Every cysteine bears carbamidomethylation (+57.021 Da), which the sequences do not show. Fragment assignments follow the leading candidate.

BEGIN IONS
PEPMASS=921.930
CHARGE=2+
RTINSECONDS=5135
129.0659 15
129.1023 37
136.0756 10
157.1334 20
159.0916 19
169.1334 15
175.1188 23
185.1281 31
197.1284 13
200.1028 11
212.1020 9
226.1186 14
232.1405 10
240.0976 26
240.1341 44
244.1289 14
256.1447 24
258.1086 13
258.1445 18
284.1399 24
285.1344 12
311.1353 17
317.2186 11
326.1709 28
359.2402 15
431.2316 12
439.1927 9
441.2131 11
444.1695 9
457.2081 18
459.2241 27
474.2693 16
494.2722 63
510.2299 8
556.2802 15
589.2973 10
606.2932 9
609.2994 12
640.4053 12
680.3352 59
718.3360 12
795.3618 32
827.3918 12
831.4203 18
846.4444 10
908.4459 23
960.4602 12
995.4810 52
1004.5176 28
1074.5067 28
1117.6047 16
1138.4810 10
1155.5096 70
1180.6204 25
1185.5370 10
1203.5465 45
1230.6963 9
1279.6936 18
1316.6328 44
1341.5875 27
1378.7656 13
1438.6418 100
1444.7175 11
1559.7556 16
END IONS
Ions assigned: 136.0756 Imm-Y | 159.0916 Imm-W | 175.1188 y1 | 232.1405 y2 | 240.1341 b3-H2O | 256.1447 PW-CO internal | 258.1445 b3 | 284.1399 PW internal | 444.1695 PWC internal | 494.2722 y4 | 609.2994 y5 | 680.3352 y6 | 795.3618 y7 | 908.4459 y8 | 995.4810 y9 | 1138.4810 y10-NH3 | 1155.5096 y10 | 1341.5875 y11 | 1438.6418 y12
Potential peptides:
1. GSIFPWCSLDADYVGR, 0.99
Matched intensity: 45%
Bonds covered: 12 of 15
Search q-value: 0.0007
Precursor neutral mass: 1841.845 Da
Termini: one end was not made by the enzyme
Stretches of unproven order: G1-I3, Y13-V14

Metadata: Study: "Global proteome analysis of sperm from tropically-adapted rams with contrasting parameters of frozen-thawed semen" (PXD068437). Source organism: Ovis aries. Label-free shotgun proteomics of sperm from tropically adapted hair rams classified as high or low semen freezability based on the loss of post-thaw motility. Each ram contributed two pooled sperm samples, from odd- and even-numbered collection days, each run in technical duplicate. The aim was to find proteins linked to sperm cryotolerance. Sample details: strain: hair sheep. Proteins were digested with trypsin. Note that the instrument was Q Exactive Plus.